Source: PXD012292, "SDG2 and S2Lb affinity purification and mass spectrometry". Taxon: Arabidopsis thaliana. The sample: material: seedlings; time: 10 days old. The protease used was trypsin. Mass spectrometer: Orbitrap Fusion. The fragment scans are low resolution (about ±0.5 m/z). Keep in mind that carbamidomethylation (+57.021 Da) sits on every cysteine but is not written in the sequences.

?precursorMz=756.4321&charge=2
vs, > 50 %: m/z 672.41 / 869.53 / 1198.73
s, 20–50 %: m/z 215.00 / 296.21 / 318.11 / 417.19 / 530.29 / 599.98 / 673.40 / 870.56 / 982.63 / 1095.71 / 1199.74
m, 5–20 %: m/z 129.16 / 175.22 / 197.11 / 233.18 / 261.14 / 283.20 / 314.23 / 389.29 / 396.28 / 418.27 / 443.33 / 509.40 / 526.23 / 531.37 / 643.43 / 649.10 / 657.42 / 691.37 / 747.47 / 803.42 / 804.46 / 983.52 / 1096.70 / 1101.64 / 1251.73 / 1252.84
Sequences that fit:
1. [Delta:H(2)C(2)]-SFGVLIPDQGIALR (prob. 85%)
2. another sequence or form (prob. 15%)
Modifications: an acetaldehyde adduct on the N-terminus
Precursor error: -0.7 ppm
Cleavages seen: 7 of 13
Order not fixed by the main ion series: S1-F2, P7-D8, Q9-L13
Peak assignments:
y1: 175.22
a2: 233.18
b2: 261.14
b3: 318.11
a4: 389.29
b4: 417.19
b4 13C: 418.27
b5: 530.29
b5 13C: 531.37
b6: 643.43
y6: 657.42
prec-H2O 2+: 747.47
y8: 869.53
y8 13C: 870.56
y9: 982.63
y10: 1095.71
y10 13C: 1096.70
y12: 1251.73